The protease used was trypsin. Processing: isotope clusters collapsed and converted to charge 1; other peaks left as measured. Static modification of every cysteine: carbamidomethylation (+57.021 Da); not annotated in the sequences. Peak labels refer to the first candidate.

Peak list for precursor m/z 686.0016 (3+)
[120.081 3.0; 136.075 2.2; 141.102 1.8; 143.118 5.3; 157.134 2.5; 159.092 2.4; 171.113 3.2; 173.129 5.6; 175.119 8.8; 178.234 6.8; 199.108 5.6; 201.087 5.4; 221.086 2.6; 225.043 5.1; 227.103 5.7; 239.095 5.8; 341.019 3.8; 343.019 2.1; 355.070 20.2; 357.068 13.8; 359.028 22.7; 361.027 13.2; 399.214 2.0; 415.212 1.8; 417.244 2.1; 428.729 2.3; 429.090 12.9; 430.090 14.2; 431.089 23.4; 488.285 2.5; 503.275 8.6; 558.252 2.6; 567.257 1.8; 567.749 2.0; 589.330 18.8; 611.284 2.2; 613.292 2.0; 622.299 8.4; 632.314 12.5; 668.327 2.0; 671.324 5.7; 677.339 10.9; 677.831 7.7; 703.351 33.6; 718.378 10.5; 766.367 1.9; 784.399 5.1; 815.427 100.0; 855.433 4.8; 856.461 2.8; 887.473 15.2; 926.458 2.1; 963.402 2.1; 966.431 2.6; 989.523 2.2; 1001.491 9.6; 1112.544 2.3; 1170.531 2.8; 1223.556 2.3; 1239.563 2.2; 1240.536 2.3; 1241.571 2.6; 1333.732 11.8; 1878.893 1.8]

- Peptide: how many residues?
  It has 20 residues.

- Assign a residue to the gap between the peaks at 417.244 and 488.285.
  Gap: 71.041 | Match: alanine (A) | Residue mass: 71.037

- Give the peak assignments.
  a2 143.118
immonium W 159.092
b2 171.113
y1 175.119
y7-H2O(2+) 399.214
y3 417.244
y4 488.285
y5 589.330
b7 671.324
y6 718.378
b8 784.399
y7 815.427
b9 855.433
b10 926.458
y9 1001.491
b12 1112.544
b13-H2O 1223.556
b13 1241.571

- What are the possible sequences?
  IGAGEWGLAAEGEPETAIER
How sure: 99%

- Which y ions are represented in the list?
  y1, y3, y4, y5, y6, y7 and y9.

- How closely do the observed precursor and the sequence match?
  We calculate m/z 686.0042, so the error is -3.9 ppm.